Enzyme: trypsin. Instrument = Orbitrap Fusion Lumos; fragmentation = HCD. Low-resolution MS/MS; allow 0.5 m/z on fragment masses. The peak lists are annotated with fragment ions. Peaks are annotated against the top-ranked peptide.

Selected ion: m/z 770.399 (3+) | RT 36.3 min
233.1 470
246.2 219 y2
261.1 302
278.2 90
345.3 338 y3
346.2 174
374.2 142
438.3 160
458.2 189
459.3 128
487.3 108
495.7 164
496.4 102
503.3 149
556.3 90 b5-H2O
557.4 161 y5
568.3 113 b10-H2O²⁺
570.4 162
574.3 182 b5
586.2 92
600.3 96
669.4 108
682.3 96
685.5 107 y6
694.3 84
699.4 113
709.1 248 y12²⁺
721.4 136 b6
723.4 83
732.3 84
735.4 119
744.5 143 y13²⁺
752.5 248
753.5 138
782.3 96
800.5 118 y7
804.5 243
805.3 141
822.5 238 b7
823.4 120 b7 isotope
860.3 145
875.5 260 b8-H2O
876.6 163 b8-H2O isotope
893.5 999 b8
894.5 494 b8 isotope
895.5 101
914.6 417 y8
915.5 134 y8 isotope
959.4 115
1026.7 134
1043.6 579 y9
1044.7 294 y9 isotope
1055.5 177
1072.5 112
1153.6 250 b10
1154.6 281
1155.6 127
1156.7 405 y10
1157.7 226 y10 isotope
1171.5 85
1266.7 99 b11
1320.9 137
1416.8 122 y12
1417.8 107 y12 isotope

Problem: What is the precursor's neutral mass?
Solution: 2308.175 Da. Working: subtract the proton mass 1.00728 from the m/z, then multiply by 3.

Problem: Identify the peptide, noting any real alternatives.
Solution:
1. KQAMDFTAPYLENDQVIVVK	very strong, 99%

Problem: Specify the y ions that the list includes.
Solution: y2, y3, y5, y6, y7, y8, y9, y10, y12 and y13.

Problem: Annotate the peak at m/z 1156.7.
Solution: The peak at m/z 1156.7 is the ion y10, which here means the last 10 residues (LENDQVIVVK), charge 1+.

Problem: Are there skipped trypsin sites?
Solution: 1 in total, after K1.

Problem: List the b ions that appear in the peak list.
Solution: b5, b6, b7, b8, b10 and b11.